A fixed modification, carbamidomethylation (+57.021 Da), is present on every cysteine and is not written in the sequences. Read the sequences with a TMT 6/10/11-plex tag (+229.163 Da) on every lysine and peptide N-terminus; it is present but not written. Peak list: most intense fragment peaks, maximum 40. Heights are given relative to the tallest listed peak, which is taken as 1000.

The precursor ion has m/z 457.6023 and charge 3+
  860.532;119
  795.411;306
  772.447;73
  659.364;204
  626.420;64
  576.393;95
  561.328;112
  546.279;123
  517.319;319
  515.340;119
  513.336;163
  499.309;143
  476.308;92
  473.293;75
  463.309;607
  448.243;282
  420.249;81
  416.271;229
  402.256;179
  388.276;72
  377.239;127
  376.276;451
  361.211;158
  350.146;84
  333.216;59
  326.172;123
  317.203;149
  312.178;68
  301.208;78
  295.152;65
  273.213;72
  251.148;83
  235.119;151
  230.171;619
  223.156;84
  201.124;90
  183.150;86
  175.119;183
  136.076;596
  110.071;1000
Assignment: SVTYDLSK
Reliability: 99%
Modifications: only the fixed ones; Elemental formula: C56[13C]8H105N11[15N]2O19; Precursor error: -0.6 ppm; Bonds covered: 6 of 7; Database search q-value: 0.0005; Taxon: Homo sapiens; Neutral mass: 1369.785 Da; Order not fixed by the main ion series: Y4-D5
Ion assignments:
  860.532;119 n/a
  795.411;306 b5+
  772.447;73 n/a
  659.364;204 n/a
  626.420;64 n/a
  576.393;95 y3+
  561.328;112 n/a
  546.279;123 n/a
  517.319;319 b3+
  515.340;119 n/a
  513.336;163 n/a
  499.309;143 b3-H2O+
  476.308;92 n/a
  473.293;75 n/a
  463.309;607 y2+
  448.243;282 n/a
  420.249;81 n/a
  416.271;229 b2+
  402.256;179 n/a
  388.276;72 a2+
  377.239;127 n/a
  376.276;451 y1+
  361.211;158 n/a
  350.146;84 n/a
  333.216;59 n/a
  326.172;123 n/a
  317.203;149 b1+
  312.178;68 n/a
  301.208;78 n/a
  295.152;65 n/a
  273.213;72 n/a
  251.148;83 n/a
  235.119;151 n/a
  230.171;619 cleaved tag
  223.156;84 y2-H2O++
  201.124;90 n/a
  183.150;86 n/a
  175.119;183 n/a
  136.076;596 immonium Y
  110.071;1000 n/a

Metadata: The sample comes from Homo sapiens. Conditions of this sample: strain: iPSC line with NKX2-1 GFP and SFTPC tdTomato reporters; material: iPSC-derived alveolar epithelial type 2 cells; genotype: doxycycline-inducible KRAS G12D in AAVS1; extract: whole proteome; tmt mix: doxycycline vs vehicle. enzyme=trypsin. The mass spectrometer used for acquisition was Q Exactive HF-X. Note that fragments of known charge are reported as if singly charged.